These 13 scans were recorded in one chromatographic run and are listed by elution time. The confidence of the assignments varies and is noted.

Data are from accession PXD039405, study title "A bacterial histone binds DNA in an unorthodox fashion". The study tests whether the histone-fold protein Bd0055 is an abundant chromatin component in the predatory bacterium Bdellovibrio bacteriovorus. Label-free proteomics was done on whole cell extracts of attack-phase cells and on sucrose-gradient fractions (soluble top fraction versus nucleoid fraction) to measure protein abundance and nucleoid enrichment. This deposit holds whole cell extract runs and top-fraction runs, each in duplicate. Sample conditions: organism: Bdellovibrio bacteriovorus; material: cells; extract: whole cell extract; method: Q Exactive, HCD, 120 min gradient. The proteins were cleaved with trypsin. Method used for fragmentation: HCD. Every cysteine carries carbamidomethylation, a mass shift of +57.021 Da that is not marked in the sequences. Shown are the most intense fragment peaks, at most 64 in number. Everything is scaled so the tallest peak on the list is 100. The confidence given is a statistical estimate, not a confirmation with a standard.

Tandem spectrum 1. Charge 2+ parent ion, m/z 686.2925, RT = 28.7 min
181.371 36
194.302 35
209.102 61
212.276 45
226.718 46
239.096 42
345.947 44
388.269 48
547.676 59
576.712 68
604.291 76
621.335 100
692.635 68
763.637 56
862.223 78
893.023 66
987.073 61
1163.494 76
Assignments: y10+ = 1163.494, b2+ = 209.102
Proposed peptide: AHNDDNSDNLEK
Conf.: tentative

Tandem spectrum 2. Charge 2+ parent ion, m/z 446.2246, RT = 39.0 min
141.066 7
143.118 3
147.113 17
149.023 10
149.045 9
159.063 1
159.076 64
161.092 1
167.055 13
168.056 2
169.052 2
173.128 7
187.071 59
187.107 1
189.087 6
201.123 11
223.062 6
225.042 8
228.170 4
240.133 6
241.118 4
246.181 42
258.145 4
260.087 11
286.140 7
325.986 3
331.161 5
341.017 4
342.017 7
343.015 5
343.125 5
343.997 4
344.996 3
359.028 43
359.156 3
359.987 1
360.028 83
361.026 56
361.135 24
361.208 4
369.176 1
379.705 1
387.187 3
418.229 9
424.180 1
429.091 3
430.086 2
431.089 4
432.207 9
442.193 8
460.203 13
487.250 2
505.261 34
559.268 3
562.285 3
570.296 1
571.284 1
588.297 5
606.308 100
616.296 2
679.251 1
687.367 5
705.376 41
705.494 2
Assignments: y1+ = 147.113, y2+ = 246.181, y3+ = 361.208, y4+ = 418.229, y5+ = 505.261, y6+ = 606.308, y7+ = 705.376, b2+ = 187.071, b3+ = 286.140, b4+ = 387.187, y2-H2O+ = 228.170, y5-H2O+ = 487.250, y6-H2O+ = 588.297, y7-H2O+ = 687.367, y8-H2O++ = 379.705, b4-H2O+ = 369.176, a2+ = 159.076, a3+ = 258.145, TS-CO internal = 161.092, VT-CO internal = 173.128, TS internal = 189.087, VT internal = 201.123, SGD internal = 260.087, SGDV internal = 359.156, TSGD internal = 361.135
Proposed peptide: DAVTSGDVK
Conf.: firm
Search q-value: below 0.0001
From protein: carbonic anhydrase (Bd1735, Q6MMA1)
Protein positions: 272-280
Species: Bdellovibrio bacteriovorus

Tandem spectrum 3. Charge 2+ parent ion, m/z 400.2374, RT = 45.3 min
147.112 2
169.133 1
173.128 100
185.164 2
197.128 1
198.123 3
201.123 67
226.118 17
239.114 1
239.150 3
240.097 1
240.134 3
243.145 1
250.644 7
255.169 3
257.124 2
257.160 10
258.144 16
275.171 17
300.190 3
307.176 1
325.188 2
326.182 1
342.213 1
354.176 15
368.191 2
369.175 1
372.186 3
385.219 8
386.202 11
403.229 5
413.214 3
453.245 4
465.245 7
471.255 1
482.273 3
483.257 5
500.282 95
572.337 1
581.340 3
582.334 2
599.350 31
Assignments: y1+ = 147.112, y2+ = 275.171, y3+ = 403.229, y4+ = 500.282, y4++ = 250.644, y5+ = 599.350, b2+ = 201.123, b3+ = 300.190, y2-H2O+ = 257.160, y2-NH3+ = 258.144, y3-H2O+ = 385.219, y3-NH3+ = 386.202, y4-H2O+ = 482.273, y4-NH3+ = 483.257, a2+ = 173.128, VP-CO internal = 169.133, VP internal = 197.128, PQ-CO internal = 198.123, PQ internal = 226.118, QQ internal = 257.124, VPQ internal = 325.188, PQQ internal = 354.176, VPQQ internal = 453.245
Proposed peptide: SLVPQQK
Conf.: firm
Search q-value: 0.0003
From protein: Tail-specific protease (B9G79_13740, A0A1Z3NAS6)
Protein positions: 662-668
Species: Bdellovibrio bacteriovorus

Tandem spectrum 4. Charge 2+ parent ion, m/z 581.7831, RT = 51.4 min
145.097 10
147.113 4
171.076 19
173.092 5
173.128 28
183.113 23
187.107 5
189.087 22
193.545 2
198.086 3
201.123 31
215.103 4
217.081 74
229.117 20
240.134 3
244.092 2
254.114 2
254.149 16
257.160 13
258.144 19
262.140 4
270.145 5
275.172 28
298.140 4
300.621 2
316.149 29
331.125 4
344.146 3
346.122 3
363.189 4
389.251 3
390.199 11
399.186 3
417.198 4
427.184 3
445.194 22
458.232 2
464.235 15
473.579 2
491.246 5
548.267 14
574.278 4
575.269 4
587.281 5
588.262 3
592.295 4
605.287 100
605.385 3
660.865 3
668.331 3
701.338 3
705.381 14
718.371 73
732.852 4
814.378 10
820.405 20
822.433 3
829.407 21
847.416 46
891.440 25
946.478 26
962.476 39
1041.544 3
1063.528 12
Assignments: y1+ = 147.113, y2+ = 275.172, y3+ = 390.199, y4+ = 491.246, y5+ = 548.267, y6+ = 605.287, y7+ = 718.371, y8+ = 847.416, y9+ = 946.478, b2+ = 217.081, b3+ = 316.149, b4+ = 445.194, y2-H2O+ = 257.160, y2-NH3+ = 258.144, y6-H2O+ = 587.281, y6-NH3+ = 588.262, y7-NH3+ = 701.338, y8-H2O+ = 829.407, b3-H2O+ = 298.140, b4-H2O+ = 427.184, a2+ = 189.087, a4+ = 417.198, DV-CO internal = 187.107, DV internal = 215.103, VE internal = 229.117, DQ internal = 244.092, GGTD internal = 331.125, DVE internal = 344.146
Proposed peptide: TDVELGGTDQK
Conf.: firm
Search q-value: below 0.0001
From protein: Tyrosine--tRNA ligase (tyrS, Q6MNQ2)
Protein positions: 186-196
Species: Bdellovibrio bacteriovorus
Further peaks fit a co-eluting peptide: VTAADIQTTDK, charge 2, m/z 581.80; its peaks: b2+ = 201.123, y2+ = 262.140, y3+ = 363.189, y4+ = 464.235, y5+ = 592.295, y6+ = 705.381, y7+ = 820.405, y8+ = 891.440, y9+ = 962.476, y10+ = 1063.528

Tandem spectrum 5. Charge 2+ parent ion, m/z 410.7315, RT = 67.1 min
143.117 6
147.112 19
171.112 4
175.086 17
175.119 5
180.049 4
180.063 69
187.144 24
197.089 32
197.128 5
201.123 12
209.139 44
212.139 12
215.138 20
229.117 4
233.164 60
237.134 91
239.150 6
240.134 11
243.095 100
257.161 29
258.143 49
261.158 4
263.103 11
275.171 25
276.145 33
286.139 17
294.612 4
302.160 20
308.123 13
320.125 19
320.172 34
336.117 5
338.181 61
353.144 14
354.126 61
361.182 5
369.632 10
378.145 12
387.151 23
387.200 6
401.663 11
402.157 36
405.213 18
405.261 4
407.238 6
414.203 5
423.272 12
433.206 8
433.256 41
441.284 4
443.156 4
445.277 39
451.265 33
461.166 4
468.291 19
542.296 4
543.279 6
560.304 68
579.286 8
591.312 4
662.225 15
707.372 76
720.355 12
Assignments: y1+ = 147.112, y6+ = 707.372, b2+ = 261.158, b5+ = 560.304, y5-NH3+ = 543.279, b5-H2O+ = 542.296, a2+ = 233.164
Proposed peptide: LFGLENK
Conf.: fair
Runners-up: FLGLENK (speculative)

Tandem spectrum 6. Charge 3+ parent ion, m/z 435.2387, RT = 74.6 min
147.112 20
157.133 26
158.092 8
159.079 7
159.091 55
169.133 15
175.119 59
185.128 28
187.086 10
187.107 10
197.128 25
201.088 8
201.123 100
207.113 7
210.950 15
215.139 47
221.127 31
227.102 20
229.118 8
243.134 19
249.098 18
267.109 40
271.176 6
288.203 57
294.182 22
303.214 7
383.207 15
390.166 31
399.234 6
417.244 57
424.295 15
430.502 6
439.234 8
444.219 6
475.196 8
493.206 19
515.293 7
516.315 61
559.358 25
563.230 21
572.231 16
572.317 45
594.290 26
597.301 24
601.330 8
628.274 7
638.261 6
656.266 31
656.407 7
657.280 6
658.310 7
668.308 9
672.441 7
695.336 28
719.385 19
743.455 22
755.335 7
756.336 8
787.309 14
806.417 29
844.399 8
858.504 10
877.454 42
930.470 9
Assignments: y1+ = 147.112, y2+ = 303.214, y4+ = 515.293, y5+ = 572.317, y6+ = 719.385, y7+ = 806.417, y8+ = 877.454, y8++ = 439.234, b2+ = 243.134, a2+ = 215.139
Proposed peptide: LEALASFGPDRK
Conf.: firm
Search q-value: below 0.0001
From protein: Succinyl-diaminopimelate desuccinylase (dapE, Q6MRF8)
Protein positions: 117-128
Species: Bdellovibrio bacteriovorus

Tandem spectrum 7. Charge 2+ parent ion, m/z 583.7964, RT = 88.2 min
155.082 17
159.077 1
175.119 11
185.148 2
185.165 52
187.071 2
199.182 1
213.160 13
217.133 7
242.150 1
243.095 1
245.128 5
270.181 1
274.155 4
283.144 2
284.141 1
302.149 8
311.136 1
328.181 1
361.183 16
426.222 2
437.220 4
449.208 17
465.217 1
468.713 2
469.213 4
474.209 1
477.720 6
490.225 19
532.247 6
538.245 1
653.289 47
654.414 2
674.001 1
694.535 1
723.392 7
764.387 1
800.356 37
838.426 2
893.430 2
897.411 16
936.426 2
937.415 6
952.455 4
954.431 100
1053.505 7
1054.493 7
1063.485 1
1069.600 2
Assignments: y1+ = 175.119, y3+ = 361.183, y4+ = 490.225, y5+ = 653.289, y6+ = 800.356, y7+ = 897.411, y7++ = 449.208, y8+ = 954.431, y8++ = 477.720, y9+ = 1053.505, b2+ = 213.160, b3+ = 270.181, y8-H2O+ = 936.426, y8-H2O++ = 468.713, a2+ = 185.165, GP internal = 155.082, EG-CO internal = 159.077, EG internal = 187.071, PF-CO internal = 217.133, PF internal = 245.128, GPF internal = 302.149, GPFY internal = 465.217
Proposed peptide: LVGPFYEGER
Conf.: firm
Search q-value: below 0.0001
From protein: PLD phosphodiesterase domain-containing protein (Bd3603, Q6MHE6)
Protein positions: 640-649
Species: Bdellovibrio bacteriovorus

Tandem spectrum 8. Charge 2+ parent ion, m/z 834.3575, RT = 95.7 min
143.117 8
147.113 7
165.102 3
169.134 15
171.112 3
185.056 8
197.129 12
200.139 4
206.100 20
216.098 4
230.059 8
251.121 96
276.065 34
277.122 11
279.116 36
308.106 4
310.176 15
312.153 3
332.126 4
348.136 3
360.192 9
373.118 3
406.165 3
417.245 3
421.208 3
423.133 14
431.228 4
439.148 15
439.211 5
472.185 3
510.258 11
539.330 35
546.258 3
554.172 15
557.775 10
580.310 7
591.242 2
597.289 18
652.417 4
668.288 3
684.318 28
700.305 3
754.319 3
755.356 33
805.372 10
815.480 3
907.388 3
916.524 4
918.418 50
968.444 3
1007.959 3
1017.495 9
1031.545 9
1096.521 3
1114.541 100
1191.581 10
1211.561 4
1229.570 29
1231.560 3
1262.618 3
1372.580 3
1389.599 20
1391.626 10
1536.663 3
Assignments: y1+ = 147.113, y2+ = 310.176, y3+ = 439.211, y4+ = 510.258, y5+ = 597.289, y6+ = 684.318, y7+ = 755.356, y8+ = 918.418, y9+ = 1017.495, y10+ = 1114.541, y10++ = 557.775, y11+ = 1229.570, y12+ = 1389.599, y13+ = 1536.663, b2+ = 279.116, b3+ = 439.148, b4+ = 554.172, y3-H2O+ = 421.208, y10-H2O+ = 1096.521, y11-H2O+ = 1211.561, y12-NH3+ = 1372.580, a2+ = 251.121, PV-CO internal = 169.134, PV internal = 197.129, CD internal = 276.065, FC internal = 308.106, DPV internal = 312.153, PVY internal = 360.192, CDP internal = 373.118, FCD internal = 423.133, PVYA internal = 431.228, CDPV internal = 472.185
Proposed peptide: MFCDPVYASSAEYK
Conf.: firm
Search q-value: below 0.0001
From protein: Methyl-accepting chemotaxis protein (mcpA, Q6MJE7)
Protein positions: 213-226
Species: Bdellovibrio bacteriovorus

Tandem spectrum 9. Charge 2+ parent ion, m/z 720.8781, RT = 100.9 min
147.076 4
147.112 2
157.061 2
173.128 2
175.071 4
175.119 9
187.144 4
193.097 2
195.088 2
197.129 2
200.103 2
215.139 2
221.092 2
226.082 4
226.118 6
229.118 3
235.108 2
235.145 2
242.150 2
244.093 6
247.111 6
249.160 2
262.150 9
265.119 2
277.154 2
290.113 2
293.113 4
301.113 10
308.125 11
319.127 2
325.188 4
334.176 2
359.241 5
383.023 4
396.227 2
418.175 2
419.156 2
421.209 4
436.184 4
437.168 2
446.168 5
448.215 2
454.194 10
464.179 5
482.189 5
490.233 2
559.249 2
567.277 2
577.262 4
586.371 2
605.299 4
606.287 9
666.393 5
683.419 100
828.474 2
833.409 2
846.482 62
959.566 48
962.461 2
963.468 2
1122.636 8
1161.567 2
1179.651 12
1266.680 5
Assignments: y1+ = 175.119, y3+ = 359.241, y5+ = 586.371, y6+ = 683.419, y7+ = 846.482, y8+ = 959.566, y9+ = 1122.636, y10+ = 1179.651, y11+ = 1266.680, b2+ = 175.071, b4+ = 319.127, b5+ = 482.189, y6-NH3+ = 666.393, b2-H2O+ = 157.061, b3-H2O+ = 244.093, b4-H2O+ = 301.113, b5-H2O+ = 464.179, b6-H2O+ = 577.262, a2+ = 147.076, a5+ = 454.194, GY-CO internal = 193.097, GY internal = 221.092, PQ internal = 226.118, YL-CO internal = 249.160, YL internal = 277.154, SGY-H2O internal = 290.113, SGY internal = 308.125, PQV internal = 325.188, GYL internal = 334.176, PQVA internal = 396.227, SGYL internal = 421.209
Proposed peptide: SSSGYLYPQVALR
Conf.: firm
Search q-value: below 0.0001

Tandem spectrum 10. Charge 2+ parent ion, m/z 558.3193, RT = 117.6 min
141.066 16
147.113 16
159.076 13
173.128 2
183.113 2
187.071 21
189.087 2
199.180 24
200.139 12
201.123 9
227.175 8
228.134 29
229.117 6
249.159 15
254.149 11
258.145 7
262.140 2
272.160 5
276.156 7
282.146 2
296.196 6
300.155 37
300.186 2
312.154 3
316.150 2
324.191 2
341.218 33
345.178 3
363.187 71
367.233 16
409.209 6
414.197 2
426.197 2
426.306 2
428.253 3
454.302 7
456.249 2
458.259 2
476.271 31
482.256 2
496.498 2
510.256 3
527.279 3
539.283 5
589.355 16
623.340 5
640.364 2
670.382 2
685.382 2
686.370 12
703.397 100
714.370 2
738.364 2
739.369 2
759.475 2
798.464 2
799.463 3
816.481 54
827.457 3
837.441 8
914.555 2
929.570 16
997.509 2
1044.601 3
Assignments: y1+ = 147.113, y2+ = 276.156, y3+ = 363.187, y4+ = 476.271, y5+ = 589.355, y6+ = 703.397, y7+ = 816.481, y8+ = 929.570, y9+ = 1044.601, b2+ = 187.071, b3+ = 300.155, b5+ = 527.279, b6+ = 640.364, y2-H2O+ = 258.145, y3-H2O+ = 345.178, y4-H2O+ = 458.259, y6-H2O+ = 685.382, y6-NH3+ = 686.370, y7-H2O+ = 798.464, y7-NH3+ = 799.463, b3-H2O+ = 282.146, b5-NH3+ = 510.256, b6-NH3+ = 623.340, a2+ = 159.076, a3+ = 272.160, IS-CO internal = 173.128, IS-H2O internal = 183.113, LI-CO internal = 199.180, IN-CO internal = 200.139, IS internal = 201.123, LI internal = 227.175, IN internal = 228.134, DL internal = 229.117, LIN internal = 341.218, NLIS internal = 428.253, LINL internal = 454.302
Proposed peptide: ADLINLISEK
Conf.: firm
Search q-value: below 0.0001

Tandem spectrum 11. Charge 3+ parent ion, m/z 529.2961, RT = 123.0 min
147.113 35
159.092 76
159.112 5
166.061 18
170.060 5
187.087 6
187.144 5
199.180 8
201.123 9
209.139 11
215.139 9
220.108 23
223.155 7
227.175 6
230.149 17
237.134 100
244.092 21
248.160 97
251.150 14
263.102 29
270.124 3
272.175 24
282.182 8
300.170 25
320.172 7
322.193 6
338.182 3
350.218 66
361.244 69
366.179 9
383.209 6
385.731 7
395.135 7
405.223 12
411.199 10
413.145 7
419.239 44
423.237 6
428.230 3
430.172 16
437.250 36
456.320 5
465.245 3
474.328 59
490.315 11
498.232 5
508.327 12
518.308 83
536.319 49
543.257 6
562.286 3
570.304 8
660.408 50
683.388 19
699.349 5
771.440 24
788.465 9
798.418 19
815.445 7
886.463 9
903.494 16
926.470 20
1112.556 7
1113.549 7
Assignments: y1+ = 147.113, y2+ = 248.160, y3+ = 361.244, y4+ = 474.328, y5+ = 660.408, y6+ = 788.465, y7+ = 903.494, b2+ = 237.134, b3+ = 350.218, b4+ = 437.250, b5+ = 536.319, b6+ = 683.388, b7+ = 798.418, b8+ = 926.470, b9+ = 1112.556, y2-H2O+ = 230.149, y4-H2O+ = 456.320, y5-NH3++ = 322.193, y6-NH3+ = 771.440, y6-H2O++ = 385.731, y7-NH3+ = 886.463, b4-H2O+ = 419.239, b5-H2O+ = 518.308, a2+ = 209.139, a5+ = 508.327, IT-CO internal = 187.144, II-CO internal = 199.180, IS internal = 201.123, IT internal = 215.139, HI-CO internal = 223.155, II internal = 227.175, DQ internal = 244.092, HI internal = 251.150, FD internal = 263.102, WI-CO internal = 272.175, WI internal = 300.170, HIS-H2O internal = 320.172, HIS internal = 338.182, QWI internal = 428.230, DQW internal = 430.172, DQWI internal = 543.257, imm(W) = 159.092
Proposed peptide: VHISVFDQWIITK
Conf.: firm
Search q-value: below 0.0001
From protein: Valine--tRNA ligase (valS, Q6MQK8)
Protein positions: 609-621
Species: Bdellovibrio bacteriovorus

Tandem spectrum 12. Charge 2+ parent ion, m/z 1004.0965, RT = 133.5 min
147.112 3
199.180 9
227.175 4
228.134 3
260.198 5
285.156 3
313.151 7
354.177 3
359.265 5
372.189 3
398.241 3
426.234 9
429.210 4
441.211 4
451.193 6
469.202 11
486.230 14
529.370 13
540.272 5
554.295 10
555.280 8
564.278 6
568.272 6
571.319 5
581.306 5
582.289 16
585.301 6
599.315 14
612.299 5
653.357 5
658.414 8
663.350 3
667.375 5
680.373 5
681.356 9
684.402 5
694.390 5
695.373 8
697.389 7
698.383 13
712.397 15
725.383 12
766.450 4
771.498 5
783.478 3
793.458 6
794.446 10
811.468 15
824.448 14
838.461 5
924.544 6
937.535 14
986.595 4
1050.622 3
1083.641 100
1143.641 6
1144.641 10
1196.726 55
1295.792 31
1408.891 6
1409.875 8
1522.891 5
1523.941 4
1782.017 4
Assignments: y1+ = 147.112, y2+ = 260.198, y3+ = 359.265, y5+ = 529.370, y6+ = 658.414, y7+ = 771.498, y9+ = 986.595, y10+ = 1083.641, y11+ = 1196.726, y12+ = 1295.792, y13+ = 1408.891, b2+ = 227.175, b5+ = 398.241, b7+ = 599.315, b8+ = 712.397, b9+ = 811.468, b10+ = 924.544, b7-H2O+ = 581.306, b7-NH3+ = 582.289, b8-H2O+ = 694.390, b8-NH3+ = 695.373, b9-H2O+ = 793.458, b9-NH3+ = 794.446, a2+ = 199.180, a7+ = 571.319, a8+ = 684.402, a9+ = 783.478, NL internal = 228.134, LGGG internal = 285.156, PSQ internal = 313.151, GSNL internal = 372.189, LPSQ internal = 426.234, PSQIE internal = 555.280, PSQIEG internal = 612.299
Proposed peptide: ILGGGSNLVLPSQIEGLVLK
Conf.: firm
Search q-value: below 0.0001
From protein: UDP-N-acetylenolpyruvoylglucosamine reductase (murB, P61433)
Protein positions: 49-68
Species: Bdellovibrio bacteriovorus

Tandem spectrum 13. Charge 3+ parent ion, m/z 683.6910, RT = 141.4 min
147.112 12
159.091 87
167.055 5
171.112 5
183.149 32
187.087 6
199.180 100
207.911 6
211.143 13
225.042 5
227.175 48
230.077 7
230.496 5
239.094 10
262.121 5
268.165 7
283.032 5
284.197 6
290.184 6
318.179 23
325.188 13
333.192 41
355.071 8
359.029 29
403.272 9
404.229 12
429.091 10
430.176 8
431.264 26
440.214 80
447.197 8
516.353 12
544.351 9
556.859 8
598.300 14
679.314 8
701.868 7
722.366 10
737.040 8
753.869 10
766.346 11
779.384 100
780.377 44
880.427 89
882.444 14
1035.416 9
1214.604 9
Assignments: y1+ = 147.112, y2+ = 333.192, y3+ = 404.229, y6+ = 722.366, y7+ = 779.384, y8+ = 880.427, b2+ = 227.175, b5+ = 544.351, a2+ = 199.180, a5+ = 516.353, LG internal = 171.112, PL-CO internal = 183.149, PL internal = 211.143, ND internal = 230.077, FN internal = 262.121, ILG internal = 284.197, LGF internal = 318.179, PLN internal = 325.188, ILGF internal = 431.264, PLND internal = 440.214, imm(W) = 159.091
Proposed peptide: LILGFPLNDWTGGFNAWK
Conf.: good
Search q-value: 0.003